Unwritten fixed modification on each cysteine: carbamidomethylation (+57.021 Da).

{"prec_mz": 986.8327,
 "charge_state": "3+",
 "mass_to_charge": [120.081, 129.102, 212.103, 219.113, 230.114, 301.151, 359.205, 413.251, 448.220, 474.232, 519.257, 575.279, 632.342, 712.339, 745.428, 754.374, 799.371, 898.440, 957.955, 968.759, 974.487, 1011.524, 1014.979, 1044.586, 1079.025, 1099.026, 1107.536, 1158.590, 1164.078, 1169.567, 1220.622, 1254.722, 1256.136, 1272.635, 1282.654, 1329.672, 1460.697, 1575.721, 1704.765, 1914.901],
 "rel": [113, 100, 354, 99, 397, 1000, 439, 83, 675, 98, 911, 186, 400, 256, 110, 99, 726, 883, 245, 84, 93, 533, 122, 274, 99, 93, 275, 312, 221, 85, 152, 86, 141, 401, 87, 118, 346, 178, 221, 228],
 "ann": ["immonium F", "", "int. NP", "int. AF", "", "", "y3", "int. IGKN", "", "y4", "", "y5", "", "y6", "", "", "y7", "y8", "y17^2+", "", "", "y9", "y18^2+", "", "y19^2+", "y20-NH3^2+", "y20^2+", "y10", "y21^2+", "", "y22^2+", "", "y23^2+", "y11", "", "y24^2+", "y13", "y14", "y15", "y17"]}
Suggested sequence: [Acetyl]-SVAFAIIGKNPIEDGMNFIVSHTDSPR isolated at M+1 (prob. 90%)
Modified residues: acetylation on the N-terminus; Calculated monoisotopic mass: 2956.4753 Da; Bonds covered: 20 of 26; Measured neutral mass: 2957.476 Da (M+1 peak)

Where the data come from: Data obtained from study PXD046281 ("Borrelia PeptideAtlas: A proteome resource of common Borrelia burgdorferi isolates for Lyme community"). organism=Borreliella burgdorferi. Experimental condition: run type: fraction series; strain: B31-5A4; extract: total proteome, high pH reversed-phase fractionation; fraction: fraction 12.